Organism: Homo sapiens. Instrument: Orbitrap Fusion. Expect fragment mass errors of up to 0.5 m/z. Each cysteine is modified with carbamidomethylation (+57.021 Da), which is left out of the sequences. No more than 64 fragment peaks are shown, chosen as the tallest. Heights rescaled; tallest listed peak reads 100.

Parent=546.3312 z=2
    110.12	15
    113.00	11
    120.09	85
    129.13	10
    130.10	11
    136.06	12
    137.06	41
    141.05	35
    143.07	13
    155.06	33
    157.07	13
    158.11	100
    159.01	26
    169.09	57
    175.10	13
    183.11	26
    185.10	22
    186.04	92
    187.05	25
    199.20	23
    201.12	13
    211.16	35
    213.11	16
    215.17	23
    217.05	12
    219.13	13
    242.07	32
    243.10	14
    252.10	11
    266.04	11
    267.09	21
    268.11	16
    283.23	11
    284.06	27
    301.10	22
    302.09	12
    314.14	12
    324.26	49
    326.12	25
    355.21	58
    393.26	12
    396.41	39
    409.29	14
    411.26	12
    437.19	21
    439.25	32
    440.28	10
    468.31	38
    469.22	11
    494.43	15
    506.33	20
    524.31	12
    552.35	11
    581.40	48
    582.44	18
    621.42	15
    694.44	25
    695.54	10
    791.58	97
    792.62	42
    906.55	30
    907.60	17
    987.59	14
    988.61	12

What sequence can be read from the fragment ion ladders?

Precursor m/z 546.3312 at 2+ works out to 1090.648 Da neutral mass.

The y-ion series, read from the C-terminus, with a start of 19.018 (water plus a proton):
y? 155.06: +136.04 = an unread stretch
y? 355.21: +200.15 = a mass that would fit A + E, or L/I + S, or T + V
y? 468.31: +113.10 = L/I
y? 581.40: +113.09 = L/I
y? 694.44: +113.04 = L/I
y? 791.58: +97.14 = P
y? 906.55: +114.97 = D
Difference between MH+ and the last y ion: 185.11 = a mass that would fit A + N, or G + K/Q

b series from the N-terminal end, starting value H+ (1.007):
b2 186.04: +185.03 = a mass that would fit A + N, or G + K/Q
b3 301.10: +115.06 = D

These steps get as far as [185.03 Da]DPLLL[200.15 Da][136.04 Da], leaving the gaps open. Read L as L or I.

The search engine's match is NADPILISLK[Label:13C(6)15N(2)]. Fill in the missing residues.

NA weighs 185.080, for the gap of 185.03.
SL weighs 200.116, for the gap of 200.15.
K[Label:13C(6)15N(2)] weighs 136.109, for the gap of 136.04.
Calculated mass 1090.648 Da; observed 1090.648 Da.

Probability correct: 0.99
Annotation:
y1	155.06
y3	355.21
y4	468.31
y5	581.40
y6	694.44
y7	791.58
y7++	396.41
y8	906.55
b2	186.04
b3	301.10
y1-H2O	137.06
b2-NH3	169.09
b3-NH3	284.06
a2	158.11
y4 isotope	469.22
y5 isotope	582.44
y6 isotope	695.54
y7 isotope	792.62
y8 isotope	907.60